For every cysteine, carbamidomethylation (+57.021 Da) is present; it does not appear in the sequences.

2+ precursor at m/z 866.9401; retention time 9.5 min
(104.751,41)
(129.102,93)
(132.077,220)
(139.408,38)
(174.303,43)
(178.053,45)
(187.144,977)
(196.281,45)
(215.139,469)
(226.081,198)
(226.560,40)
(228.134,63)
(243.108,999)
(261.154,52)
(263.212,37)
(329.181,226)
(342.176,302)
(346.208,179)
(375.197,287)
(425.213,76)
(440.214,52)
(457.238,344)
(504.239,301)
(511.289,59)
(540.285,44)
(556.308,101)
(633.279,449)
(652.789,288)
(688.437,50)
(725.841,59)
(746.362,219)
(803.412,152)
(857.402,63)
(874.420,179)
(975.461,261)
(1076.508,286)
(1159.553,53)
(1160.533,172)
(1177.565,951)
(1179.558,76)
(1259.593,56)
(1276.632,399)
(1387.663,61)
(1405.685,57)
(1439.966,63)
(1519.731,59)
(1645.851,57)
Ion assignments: int NQ (243.11), a2 (187.14), y10 (1177.57), b2 (215.14), y5 (633.28), y11 (1276.63), b4 (457.24), int NQV (342.18), y4 (504.24), y3 (375.20), y9 (1076.51), y8 (975.46), b3 (329.18), y6 (746.36), y7 (874.42), y10-NH3 (1160.53), b5 (556.31), y1-H2O (129.10), int IN (228.13), y7-NH3 (857.40), y12-NH3 (1387.66), y11-NH3 (1259.59), y10-H2O (1159.55), b4-NH3 (440.21), y2 (261.15)
Sequences that fit:
1. TINQVTTTQIEENNK	99%
Modifications: none
Chemical formula: C71H121N21O29
Error: +1.0 ppm
Intensity explained: 79%
Protein match: Major facilitator superfamily (MFS) profile domain-containing protein (DDB_G0287843, Q54JQ8)
Residues: 382-396
Taxon: Dictyostelium discoideum
Observed mass: 1731.866 Da
Order not shown by the fragments: T1-I2, N14-K15

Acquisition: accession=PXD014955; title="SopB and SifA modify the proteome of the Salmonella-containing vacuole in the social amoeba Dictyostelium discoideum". The study covers Dictyostelium discoideum and Salmonella enterica subsp. enterica serovar Typhimurium str. 14028S. Recorded for this sample: fraction: gel slice 1. The protein sample was treated with trypsin for digestion. Data were collected with HCD fragmentation on Q Exactive.